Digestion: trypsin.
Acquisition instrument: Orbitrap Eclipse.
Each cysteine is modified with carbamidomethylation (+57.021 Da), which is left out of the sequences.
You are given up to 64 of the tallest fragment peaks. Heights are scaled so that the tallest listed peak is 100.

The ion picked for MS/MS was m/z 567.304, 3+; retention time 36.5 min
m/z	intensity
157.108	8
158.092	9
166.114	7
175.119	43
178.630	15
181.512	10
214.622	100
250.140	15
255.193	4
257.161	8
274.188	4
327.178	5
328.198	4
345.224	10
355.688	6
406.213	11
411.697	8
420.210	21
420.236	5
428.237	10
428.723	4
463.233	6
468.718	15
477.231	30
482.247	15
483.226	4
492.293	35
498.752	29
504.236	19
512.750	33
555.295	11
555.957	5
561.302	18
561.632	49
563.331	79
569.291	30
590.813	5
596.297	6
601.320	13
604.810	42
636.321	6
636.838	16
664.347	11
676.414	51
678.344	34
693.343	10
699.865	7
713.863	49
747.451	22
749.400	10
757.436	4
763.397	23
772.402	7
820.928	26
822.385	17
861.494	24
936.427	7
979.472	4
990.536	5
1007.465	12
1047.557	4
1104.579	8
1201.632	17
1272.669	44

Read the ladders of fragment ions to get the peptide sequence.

Neutral mass 1698.890 Da (precursor m/z 567.304, 3+).

Stepping through the y ions from the C-terminus, beginning from water plus a proton (19.018):
y1 175.119: +156.101 = R
y2 274.188: +99.069 = V
y3 345.224: +71.036 = A
y4 492.293: +147.069 = F
y5 563.331: +71.038 = A
y6 676.414: +113.083 = L/I
y7 747.451: +71.037 = A
y8 861.494: +114.043 = N
y9 990.536: +129.042 = E
y10 1047.557: +57.021 = G
y11 1104.579: +57.022 = G
y12 1201.632: +97.053 = P
y13 1272.669: +71.037 = A
Beyond the last y ion, up to the whole peptide (MH+): 427.23 = a gap, not read here

Partial sequence: {427.23}APGGENALAFAVR. Read L as L or I.

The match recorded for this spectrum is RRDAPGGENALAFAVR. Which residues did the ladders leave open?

The gap of 427.23 is RRD, calculated 427.229.
Peptide mass: 1698.891 Da (calculated).

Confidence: almost certain, 99%
Explained peaks: y(1) +R (175.119) | y(2) +V (274.188) | y(3) +A (345.224) | y(4) +F (492.293) | y(5) +A (563.331) | y(6) +L (676.414) | y(7) +A (747.451) | y(8) +N (861.494) | y(9) +E (990.536) | y(10) +G (1047.557) | y(11) +G (1104.579) | y(12) +P (1201.632) | y(12)++ (601.320) | y(13) +A (1272.669) | y(13)++ (636.838) | y(14)+++ +D (463.233) | y(15)++ +R (772.402) | b(2)++ +RR (157.108) | b(3) +D (428.237) | b(3)++ (214.622) | b(4)++ +A (250.140) | b(6)++ +PG (327.178) | b(7)++ +G (355.688) | b(8)++ +E (420.210) | b(9)++ +N (477.231) | b(10)++ +A (512.750) | b(11)++ +L (569.291) | b(12)++ +A (604.810) | b(13)++ +F (678.344) | b(14)++ +A (713.863) | b(15)++ +V (763.397) | y(1)-NH3 (158.092) | y(2)-NH3 (257.161) | y(3)-NH3 (328.198) | b(4)-NH3 (482.247) | b(6)-NH3 (636.321) | b(7)-NH3 (693.343) | b(8)-NH3 (822.385) | b(8)-NH3++ (411.697) | b(9)-NH3 (936.427) | b(9)-NH3++ (468.718) | b(10)-NH3 (1007.465) | b(10)-NH3++ (504.236) | b(12)-NH3++ (596.297) | prec-H2O+++ (561.302) | prec-NH3+++ (561.632)